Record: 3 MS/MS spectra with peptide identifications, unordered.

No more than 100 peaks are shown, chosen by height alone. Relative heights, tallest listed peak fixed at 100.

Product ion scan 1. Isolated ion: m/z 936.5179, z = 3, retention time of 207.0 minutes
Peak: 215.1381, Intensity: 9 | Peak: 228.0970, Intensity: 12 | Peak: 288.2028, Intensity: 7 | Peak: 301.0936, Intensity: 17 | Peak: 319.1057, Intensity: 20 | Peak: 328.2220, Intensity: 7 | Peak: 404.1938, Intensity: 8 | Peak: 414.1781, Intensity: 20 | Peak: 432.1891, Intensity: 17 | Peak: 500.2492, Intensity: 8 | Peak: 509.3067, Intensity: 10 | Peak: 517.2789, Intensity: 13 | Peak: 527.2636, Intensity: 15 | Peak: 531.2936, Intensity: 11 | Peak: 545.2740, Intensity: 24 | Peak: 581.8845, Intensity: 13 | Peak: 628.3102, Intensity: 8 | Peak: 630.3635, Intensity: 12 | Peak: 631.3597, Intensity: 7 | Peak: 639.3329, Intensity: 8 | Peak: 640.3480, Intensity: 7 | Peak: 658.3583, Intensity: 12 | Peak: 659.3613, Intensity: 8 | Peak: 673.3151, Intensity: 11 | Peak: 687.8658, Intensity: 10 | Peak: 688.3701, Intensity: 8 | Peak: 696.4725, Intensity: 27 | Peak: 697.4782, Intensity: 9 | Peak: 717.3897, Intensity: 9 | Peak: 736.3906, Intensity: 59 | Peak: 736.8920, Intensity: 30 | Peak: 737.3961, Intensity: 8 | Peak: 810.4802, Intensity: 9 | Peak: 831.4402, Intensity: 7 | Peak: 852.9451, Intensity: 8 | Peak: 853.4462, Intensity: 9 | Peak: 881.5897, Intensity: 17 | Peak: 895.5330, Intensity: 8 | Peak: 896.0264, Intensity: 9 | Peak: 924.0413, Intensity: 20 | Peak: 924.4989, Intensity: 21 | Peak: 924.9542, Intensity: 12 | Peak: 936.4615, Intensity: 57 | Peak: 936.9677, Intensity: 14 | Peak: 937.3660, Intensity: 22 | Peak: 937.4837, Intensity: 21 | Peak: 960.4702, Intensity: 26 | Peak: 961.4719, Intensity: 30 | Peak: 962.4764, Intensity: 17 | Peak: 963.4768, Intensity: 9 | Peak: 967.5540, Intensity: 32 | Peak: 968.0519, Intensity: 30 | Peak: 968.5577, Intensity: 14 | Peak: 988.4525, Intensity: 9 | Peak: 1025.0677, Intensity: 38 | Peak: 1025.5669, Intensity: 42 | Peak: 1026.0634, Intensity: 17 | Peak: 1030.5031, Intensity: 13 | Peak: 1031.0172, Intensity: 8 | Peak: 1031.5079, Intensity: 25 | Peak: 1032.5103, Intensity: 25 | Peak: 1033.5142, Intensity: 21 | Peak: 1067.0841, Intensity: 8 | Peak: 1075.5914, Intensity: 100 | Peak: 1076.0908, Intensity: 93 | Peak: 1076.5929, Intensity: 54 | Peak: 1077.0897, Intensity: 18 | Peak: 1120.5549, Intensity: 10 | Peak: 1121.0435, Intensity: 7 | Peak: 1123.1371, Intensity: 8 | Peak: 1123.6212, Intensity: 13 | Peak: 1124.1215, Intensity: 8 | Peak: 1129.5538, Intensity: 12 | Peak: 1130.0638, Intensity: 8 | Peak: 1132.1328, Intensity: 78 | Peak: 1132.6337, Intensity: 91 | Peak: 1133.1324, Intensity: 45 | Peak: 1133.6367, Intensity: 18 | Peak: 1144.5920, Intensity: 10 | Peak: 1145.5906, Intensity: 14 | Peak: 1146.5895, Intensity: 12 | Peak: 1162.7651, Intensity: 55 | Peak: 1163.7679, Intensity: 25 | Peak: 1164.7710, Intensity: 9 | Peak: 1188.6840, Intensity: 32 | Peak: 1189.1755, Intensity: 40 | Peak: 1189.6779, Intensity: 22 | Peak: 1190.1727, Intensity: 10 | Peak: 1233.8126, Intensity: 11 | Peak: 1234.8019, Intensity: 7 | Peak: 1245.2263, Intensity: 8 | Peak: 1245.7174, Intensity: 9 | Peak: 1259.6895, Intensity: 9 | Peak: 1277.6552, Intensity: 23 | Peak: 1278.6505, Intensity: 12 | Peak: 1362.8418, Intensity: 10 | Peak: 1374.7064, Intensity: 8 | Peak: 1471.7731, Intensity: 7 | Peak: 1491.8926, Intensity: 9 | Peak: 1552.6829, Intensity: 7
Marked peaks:
y2 +LR 288.2028
y6 696.4725
y8 +GK 881.5897
y11 +PAL 1162.7651
y11(2+) 581.8845
y12 +A 1233.8126
y13 +E 1362.8418
y14 +E 1491.8926
y15(2+) +Q 810.4802
y17(2+) +GL 895.5330
y18(2+) +G 924.0413
y19(2+) +S 967.5540
y20(2+) +D 1025.0677
y21(2+) +T 1075.5914
y22(2+) +L 1132.1328
y23(2+) +L 1188.6840
y24(2+) +L 1245.2263
b3 +GC[+57.0215]T 319.1057
b4 +L 432.1891
b5 +L 545.2740
b6 +L 658.3583
b9 +TDS 961.4719
y22-H2O(2+) 1123.1371
y22-NH3(2+) 1123.6212
b3-H2O 301.0936
b4-H2O 414.1781
b5-H2O 527.2636
b6-H2O 640.3480
b23-H2O(2+) 1145.5906
a4 404.1938
a5 517.2789
a6 630.3635
int(TL) 215.1381
int(TLL) 328.2220
b6 13C 659.3613
y6 13C 697.4782
b9 13C 962.4764
b9 13C2 963.4768
y19(2+) 13C 968.0519
y19(2+) 13C2 968.5577
y20(2+) 13C 1025.5669
y20(2+) 13C2 1026.0634
y21(2+) 13C 1076.0908
y21(2+) 13C2 1076.5929
y21(2+) 13C3 1077.0897
y22-NH3(2+) 13C 1124.1215
y22(2+) 13C 1132.6337
y22(2+) 13C2 1133.1324
y22(2+) 13C3 1133.6367
y11 13C 1163.7679
y11 13C2 1164.7710
y23(2+) 13C 1189.1755
y23(2+) 13C2 1189.6779
y23(2+) 13C3 1190.1727
y24(2+) 13C 1245.7174
Candidate sequences:
#1 GC[+57.0215]TLLLTDSGGLQEEAPALGKPVLVLR | secure, 99%
Chemical formula: C123H211N33O39S; Theoretical neutral mass: 2806.5263 Da

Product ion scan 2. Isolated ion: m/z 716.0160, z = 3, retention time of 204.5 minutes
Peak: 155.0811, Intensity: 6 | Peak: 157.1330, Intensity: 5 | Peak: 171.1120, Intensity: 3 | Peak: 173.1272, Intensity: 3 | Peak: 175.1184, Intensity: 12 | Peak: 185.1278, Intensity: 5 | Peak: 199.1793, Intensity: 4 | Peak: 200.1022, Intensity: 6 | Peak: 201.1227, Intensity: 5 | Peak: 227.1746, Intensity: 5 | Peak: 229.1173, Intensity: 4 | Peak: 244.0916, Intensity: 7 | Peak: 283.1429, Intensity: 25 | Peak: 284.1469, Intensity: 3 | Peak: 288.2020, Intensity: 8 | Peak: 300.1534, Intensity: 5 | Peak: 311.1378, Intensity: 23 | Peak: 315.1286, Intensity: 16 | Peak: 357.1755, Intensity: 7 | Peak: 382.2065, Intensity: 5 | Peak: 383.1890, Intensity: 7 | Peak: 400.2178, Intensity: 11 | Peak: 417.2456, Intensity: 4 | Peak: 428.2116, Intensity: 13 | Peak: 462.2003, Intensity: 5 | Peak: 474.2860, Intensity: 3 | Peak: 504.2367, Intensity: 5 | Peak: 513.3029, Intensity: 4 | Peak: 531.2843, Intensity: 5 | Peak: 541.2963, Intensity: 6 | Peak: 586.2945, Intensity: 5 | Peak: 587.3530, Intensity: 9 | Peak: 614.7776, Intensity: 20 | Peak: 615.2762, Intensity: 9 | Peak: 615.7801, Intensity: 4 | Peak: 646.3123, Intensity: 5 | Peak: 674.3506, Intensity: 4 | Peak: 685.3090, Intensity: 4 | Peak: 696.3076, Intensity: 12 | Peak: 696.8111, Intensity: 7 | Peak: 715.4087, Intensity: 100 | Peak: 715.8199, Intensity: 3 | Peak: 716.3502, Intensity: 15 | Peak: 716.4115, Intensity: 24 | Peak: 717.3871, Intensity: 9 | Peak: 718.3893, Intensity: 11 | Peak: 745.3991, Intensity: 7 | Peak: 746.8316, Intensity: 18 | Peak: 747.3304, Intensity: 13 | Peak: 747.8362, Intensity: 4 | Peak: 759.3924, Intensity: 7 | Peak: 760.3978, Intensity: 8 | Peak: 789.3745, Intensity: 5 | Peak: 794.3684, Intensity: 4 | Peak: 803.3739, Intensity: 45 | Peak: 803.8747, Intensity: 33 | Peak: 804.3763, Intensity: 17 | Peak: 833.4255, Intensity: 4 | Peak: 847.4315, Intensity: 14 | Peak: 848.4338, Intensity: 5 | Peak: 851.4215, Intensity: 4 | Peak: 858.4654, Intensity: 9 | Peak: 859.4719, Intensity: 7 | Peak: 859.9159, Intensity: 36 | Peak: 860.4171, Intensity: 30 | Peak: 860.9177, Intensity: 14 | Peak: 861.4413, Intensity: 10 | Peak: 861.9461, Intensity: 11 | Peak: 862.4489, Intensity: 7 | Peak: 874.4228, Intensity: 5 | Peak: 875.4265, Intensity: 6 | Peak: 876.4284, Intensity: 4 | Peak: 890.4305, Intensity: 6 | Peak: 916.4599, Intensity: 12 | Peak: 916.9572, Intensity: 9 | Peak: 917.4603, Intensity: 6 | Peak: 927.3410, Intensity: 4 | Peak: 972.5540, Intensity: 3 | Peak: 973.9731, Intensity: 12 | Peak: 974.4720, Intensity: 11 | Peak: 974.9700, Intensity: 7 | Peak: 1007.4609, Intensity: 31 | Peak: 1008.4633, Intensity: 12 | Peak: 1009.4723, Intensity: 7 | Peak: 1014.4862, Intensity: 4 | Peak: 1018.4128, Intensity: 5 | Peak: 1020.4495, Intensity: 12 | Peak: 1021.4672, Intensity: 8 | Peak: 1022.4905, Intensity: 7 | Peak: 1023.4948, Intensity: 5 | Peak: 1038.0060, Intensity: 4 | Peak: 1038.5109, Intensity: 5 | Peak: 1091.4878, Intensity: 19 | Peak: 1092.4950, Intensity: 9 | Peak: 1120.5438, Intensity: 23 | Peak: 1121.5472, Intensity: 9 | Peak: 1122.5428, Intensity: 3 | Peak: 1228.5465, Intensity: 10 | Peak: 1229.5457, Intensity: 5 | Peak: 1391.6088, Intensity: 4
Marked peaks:
y1 +R 175.1184
y2 +L 288.2020
y6 745.3991
y8 +C[+57.0215]D 1020.4495
y9 +A 1091.4878
y10 +H 1228.5465
y10(2+) 614.7776
y11 +Y 1391.6088
y11(2+) 696.3076
y12(2+) +T 746.8316
y13(2+) +L 803.3739
y14(2+) +I 859.9159
y15(2+) +L 916.4599
y16(2+) +D 973.9731
y18(2+) +GA 1038.0060
b3 +AGA 200.1022
b4 +D 315.1286
b5 +L 428.2116
b6 +I 541.2963
y4-NH3 586.2945
y13-H2O(2+) 794.3684
a5 400.2178
a6 513.3029
int(LI-CO) 199.1793
int(DL-CO) 201.1227
int(LI) 227.1746
int(DL) 229.1173
int(GAD) 244.0916
int(ADL) 300.1534
int(GADL) 357.1755
y10(2+) 13C 615.2762
y10(2+) 13C2 615.7801
y11(2+) 13C 696.8111
y12(2+) 13C 747.3304
y12(2+) 13C2 747.8362
y13(2+) 13C 803.8747
y13(2+) 13C2 804.3763
y14(2+) 13C 860.4171
y14(2+) 13C2 860.9177
y15(2+) 13C 916.9572
y15(2+) 13C2 917.4603
y16(2+) 13C 974.4720
y16(2+) 13C2 974.9700
y18(2+) 13C 1038.5109
y9 13C 1092.4950
y10 13C 1229.5457
Candidate sequences:
#1 AGADLILTYHAC[+57.0215]DAAEWLR | secure, 99%
Chemical formula: C95H144N26O29S; Theoretical neutral mass: 2145.0313 Da

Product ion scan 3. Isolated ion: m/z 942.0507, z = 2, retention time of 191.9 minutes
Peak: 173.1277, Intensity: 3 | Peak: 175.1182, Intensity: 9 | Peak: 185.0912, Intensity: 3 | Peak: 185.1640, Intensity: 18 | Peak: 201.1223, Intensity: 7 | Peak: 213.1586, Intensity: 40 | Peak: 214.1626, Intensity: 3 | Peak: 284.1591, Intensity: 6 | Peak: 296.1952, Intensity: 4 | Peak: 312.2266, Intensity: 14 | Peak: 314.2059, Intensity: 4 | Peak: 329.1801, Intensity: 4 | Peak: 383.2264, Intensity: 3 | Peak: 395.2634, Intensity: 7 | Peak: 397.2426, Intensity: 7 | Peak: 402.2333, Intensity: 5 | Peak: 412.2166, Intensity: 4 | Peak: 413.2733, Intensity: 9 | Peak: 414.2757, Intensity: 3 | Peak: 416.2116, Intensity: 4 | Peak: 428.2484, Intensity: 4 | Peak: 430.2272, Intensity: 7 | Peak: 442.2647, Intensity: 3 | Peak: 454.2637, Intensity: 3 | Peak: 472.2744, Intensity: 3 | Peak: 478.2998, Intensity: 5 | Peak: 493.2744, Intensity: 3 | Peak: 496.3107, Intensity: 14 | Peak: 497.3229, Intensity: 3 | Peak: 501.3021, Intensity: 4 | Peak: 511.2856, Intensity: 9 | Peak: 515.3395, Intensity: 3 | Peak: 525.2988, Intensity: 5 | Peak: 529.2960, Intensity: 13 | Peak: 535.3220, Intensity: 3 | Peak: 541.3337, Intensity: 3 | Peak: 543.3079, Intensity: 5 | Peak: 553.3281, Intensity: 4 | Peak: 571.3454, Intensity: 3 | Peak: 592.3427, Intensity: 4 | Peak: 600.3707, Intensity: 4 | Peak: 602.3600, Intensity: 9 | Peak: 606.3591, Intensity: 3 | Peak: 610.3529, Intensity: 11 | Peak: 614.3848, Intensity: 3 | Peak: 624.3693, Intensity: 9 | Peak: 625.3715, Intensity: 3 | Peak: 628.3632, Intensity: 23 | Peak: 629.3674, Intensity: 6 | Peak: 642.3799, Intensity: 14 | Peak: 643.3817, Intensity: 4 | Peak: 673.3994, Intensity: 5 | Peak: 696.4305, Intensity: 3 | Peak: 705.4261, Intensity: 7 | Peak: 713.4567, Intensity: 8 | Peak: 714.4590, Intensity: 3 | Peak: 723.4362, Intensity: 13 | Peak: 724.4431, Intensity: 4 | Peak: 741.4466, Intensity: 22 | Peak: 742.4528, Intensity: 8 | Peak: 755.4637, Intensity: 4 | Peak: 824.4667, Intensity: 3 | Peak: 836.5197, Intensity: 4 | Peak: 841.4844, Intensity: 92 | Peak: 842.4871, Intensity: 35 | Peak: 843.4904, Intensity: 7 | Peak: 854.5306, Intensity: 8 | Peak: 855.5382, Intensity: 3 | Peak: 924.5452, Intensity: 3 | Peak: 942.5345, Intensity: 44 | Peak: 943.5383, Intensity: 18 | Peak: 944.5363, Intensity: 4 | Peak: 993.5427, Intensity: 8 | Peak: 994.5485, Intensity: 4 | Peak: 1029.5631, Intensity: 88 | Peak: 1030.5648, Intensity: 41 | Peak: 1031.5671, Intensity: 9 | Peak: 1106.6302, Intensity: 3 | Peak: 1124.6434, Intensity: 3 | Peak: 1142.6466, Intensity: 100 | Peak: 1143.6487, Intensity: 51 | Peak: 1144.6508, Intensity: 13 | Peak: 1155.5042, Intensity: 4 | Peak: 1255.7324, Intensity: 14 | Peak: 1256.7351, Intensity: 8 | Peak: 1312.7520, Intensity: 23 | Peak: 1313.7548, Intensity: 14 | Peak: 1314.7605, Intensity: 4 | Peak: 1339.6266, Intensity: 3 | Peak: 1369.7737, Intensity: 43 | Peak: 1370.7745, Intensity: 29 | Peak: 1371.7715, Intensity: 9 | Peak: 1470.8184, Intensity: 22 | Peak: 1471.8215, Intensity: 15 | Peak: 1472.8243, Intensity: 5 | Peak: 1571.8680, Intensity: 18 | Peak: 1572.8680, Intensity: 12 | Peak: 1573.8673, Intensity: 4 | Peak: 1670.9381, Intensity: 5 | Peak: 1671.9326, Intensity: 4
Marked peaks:
y1 +R 175.1182
y5 602.3600
y6 +A 673.3994
y8 +PA 841.4844
y10 +ST 1029.5631
y11 +L 1142.6466
y12 +I 1255.7324
y13 +G 1312.7520
y14 +G 1369.7737
y15 +T 1470.8184
y16 +T 1571.8680
y17 +V 1670.9381
b2 +VI 213.1586
b3 +V 312.2266
b4 +T 413.2733
b6 +TG 571.3454
b7 +G 628.3632
b8 +I 741.4466
b9 +L 854.5306
y11-H2O 1124.6434
b4-H2O 395.2634
b5-H2O 496.3107
b6-H2O 553.3281
b7-H2O 610.3529
b8-H2O 723.4362
b9-H2O 836.5197
a2 185.1640
a7 600.3707
a8 713.4567
int(VT-CO) 173.1277
int(VT) 201.1223
int(IVT-H2O) 296.1952
int(IVT) 314.2059
int(TGGI) 329.1801
int(SNLI) 428.2484
b2 13C 214.1626
b4 13C 414.2757
b7 13C 629.3674
a8 13C 714.4590
b8-H2O 13C 724.4431
b8 13C 742.4528
y8 13C 842.4871
y8 13C2 843.4904
b9 13C 855.5382
y10 13C 1030.5648
y10 13C2 1031.5671
y11 13C 1143.6487
y11 13C2 1144.6508
y12 13C 1256.7351
y13 13C 1313.7548
y13 13C2 1314.7605
y14 13C 1370.7745
y14 13C2 1371.7715
y15 13C 1471.8215
y15 13C2 1472.8243
y16 13C 1572.8680
y16 13C2 1573.8673
y17 13C 1671.9326
Candidate sequences:
#1 VIVTTGGILSTPAASNLIR | secure, 99%
Chemical formula: C83H147N23O26; Theoretical neutral mass: 1882.0888 Da

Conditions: The peptides result from digestion with trypsin. The peptide ions were fragmented by HCD; the mass spectrometer was Q Exactive.